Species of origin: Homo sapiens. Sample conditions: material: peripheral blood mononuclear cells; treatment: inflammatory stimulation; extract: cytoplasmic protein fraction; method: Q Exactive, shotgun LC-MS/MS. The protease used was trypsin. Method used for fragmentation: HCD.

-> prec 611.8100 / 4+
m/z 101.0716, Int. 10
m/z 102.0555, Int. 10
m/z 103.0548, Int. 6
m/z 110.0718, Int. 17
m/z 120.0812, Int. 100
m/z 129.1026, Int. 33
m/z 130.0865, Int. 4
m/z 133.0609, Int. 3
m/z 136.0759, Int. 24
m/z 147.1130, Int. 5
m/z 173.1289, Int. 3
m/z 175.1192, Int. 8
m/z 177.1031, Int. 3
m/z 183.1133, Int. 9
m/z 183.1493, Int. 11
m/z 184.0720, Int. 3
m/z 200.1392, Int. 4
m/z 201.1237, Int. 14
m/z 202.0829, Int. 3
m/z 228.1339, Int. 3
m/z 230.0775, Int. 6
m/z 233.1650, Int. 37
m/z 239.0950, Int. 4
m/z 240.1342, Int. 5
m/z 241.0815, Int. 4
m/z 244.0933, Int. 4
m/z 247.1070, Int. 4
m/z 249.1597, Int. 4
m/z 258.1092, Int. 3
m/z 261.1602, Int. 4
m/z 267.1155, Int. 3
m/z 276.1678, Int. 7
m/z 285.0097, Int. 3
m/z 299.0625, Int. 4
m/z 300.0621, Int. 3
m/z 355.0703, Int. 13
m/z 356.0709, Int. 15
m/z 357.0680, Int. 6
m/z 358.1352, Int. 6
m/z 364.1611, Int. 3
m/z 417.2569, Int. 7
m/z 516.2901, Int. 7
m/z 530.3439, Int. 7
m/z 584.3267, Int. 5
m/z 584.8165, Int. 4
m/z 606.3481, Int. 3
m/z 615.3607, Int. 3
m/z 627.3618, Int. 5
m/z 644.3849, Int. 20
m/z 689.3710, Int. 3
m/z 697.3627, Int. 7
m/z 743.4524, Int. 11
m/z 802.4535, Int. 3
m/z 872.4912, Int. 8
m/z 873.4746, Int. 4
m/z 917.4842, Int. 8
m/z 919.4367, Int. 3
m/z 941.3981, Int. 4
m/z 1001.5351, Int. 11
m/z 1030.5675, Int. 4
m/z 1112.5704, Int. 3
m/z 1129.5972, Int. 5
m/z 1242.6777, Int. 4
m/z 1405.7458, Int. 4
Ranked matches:
  FINDQYEKYLQEEVNINRK picked at isotope +1, 50%
  FIN(deam)DQYEKYLQEEVNINRK, 25%
  FINDQ(deam)YEKYLQEEVNINRK, 15%
Source protein: Septin-9 (SEPTIN9, Q9UHD8); Location: 382-400; Species: Homo sapiens
Ion assignments, taking the likeliest candidate:
imm. Q 101.0716
imm. E 102.0555
imm. F 120.0812
y1-H2O 129.1026
y1-NH3 130.0865
imm. Y 136.0759
y1 147.1130
internal-IN-CO 200.1392
internal-ND-CO 202.0829
internal-IN 228.1339
internal-ND 230.0775
a2 233.1650
internal-DQ 244.0933
internal-QE 258.1092
b2 261.1602
internal-NDQ 358.1352
y3 417.2569
y4 530.3439
y5-NH3 627.3618
y5 644.3849
y6 743.4524
y7 872.4912
y8 1001.5351
y9-NH3 1112.5704
y9 1129.5972
y10 1242.6777
y11 1405.7458